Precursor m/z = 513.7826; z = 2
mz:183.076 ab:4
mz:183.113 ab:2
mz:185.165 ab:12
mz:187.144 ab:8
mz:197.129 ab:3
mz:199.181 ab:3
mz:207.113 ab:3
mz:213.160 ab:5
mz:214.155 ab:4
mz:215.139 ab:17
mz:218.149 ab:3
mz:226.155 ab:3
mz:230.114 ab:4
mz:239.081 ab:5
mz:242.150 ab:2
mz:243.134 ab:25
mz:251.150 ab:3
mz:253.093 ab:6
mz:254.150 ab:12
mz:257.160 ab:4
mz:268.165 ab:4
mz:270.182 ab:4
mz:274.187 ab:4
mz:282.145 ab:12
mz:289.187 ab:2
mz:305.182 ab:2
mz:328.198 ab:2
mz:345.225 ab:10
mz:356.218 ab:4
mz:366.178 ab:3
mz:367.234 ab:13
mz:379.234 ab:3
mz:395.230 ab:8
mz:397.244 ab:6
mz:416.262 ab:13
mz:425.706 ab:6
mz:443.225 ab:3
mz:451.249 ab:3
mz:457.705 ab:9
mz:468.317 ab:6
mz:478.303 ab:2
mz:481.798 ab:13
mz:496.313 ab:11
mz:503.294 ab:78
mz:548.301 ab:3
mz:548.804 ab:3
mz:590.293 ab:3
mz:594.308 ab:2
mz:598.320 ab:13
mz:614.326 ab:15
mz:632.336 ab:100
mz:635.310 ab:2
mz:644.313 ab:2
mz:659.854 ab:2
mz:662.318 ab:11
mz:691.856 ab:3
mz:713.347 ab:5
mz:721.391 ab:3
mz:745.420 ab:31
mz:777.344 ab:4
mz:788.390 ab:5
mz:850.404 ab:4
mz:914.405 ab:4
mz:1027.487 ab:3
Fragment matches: 274.187 y2 +VR; 345.225 y3 +A; 416.262 y4 +A; 503.294 y5 +S; 632.336 y6 +E; 745.420 y7 +I; 183.076 b2 +[Gln->pyro-Glu]-QA; 282.145 b3 +V; 395.230 b4 +I; 257.160 y2-NH3; 328.198 y3-NH3; 614.326 y6-H2O; 254.150 a3; 367.234 a4; 185.165 internal-VI-CO; 213.160 internal-VI; 215.139 internal-IE-CO; 230.114 internal-SAA; 242.150 internal-AAV; 243.134 internal-IE
Candidate: [Gln->pyro-Glu]-QAVIESAAVR (0.99)
Modified residues: cyclisation to pyroglutamate on the N-terminus
Formula: C44H75N13O15
Precursor error: +0.1 ppm
Explained intensity: 66%
Taxon: Chlorobaculum tepidum
Neutral mass: 1025.551 Da
Residues whose order the peaks leave open: Q1-A2, V9-R10

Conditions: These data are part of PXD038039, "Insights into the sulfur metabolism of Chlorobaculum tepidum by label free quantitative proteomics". The sample analysed here came from Chlorobaculum tepidum TLS. Conditions of this sample: material: whole cell lysate; time: 40 hours post incubation. Digestion enzyme: trypsin. Method used for fragmentation: HCD.